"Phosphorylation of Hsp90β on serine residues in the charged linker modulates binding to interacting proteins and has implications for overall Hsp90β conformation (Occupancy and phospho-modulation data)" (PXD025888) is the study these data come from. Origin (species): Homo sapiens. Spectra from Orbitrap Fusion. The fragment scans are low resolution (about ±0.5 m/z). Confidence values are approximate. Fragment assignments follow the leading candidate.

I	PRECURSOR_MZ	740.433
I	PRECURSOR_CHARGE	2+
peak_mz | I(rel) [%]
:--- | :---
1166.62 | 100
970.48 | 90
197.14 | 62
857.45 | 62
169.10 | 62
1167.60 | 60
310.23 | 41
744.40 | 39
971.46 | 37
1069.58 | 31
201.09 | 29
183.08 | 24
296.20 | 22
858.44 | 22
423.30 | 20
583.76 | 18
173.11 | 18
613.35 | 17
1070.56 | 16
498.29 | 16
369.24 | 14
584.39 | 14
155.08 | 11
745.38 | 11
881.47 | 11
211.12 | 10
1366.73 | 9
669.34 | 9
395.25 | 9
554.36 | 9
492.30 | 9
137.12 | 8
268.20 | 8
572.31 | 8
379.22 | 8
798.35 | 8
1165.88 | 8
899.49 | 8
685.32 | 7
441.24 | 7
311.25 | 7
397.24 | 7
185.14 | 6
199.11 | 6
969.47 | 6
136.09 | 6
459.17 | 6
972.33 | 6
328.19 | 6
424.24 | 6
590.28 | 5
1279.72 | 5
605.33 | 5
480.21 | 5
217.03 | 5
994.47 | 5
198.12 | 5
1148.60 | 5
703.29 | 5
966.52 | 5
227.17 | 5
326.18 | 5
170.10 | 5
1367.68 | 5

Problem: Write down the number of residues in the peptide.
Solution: Number of residues: 13.

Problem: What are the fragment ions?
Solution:
m/z 155.08: y1 +K[Label:13C(6)15N(2)]
m/z 268.20: y2 +L
m/z 369.24: y3 +T
m/z 498.29: y4 +E
m/z 613.35: y5 +D
m/z 744.40: y6 +M
m/z 857.45: y7 +L
m/z 970.48: y8 +I
m/z 1069.58: y9 +V
m/z 1166.62: y10 +P
m/z 583.76: y10++
m/z 1279.72: y11 +L
m/z 1366.73: y12 +S
m/z 201.09: b2 +IS
m/z 137.12: y1-H2O
m/z 480.21: y4-H2O
m/z 1148.60: y10-H2O
m/z 183.08: b2-H2O
m/z 296.20: b3-H2O
m/z 492.30: b5-H2O
m/z 605.33: b6-H2O
m/z 173.11: a2
m/z 745.38: y6 13C
m/z 858.44: y7 13C
m/z 971.46: y8 13C
m/z 1070.56: y9 13C
m/z 1167.60: y10 13C
m/z 1367.68: y12 13C

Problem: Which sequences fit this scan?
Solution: ISLPVILMDETLK[Label:13C(6)15N(2)], probability 0.99

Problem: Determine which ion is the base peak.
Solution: m/z: 1166.62 | Ion: y10 | Description: the last 10 residues (PVILMDETLK), charge 1+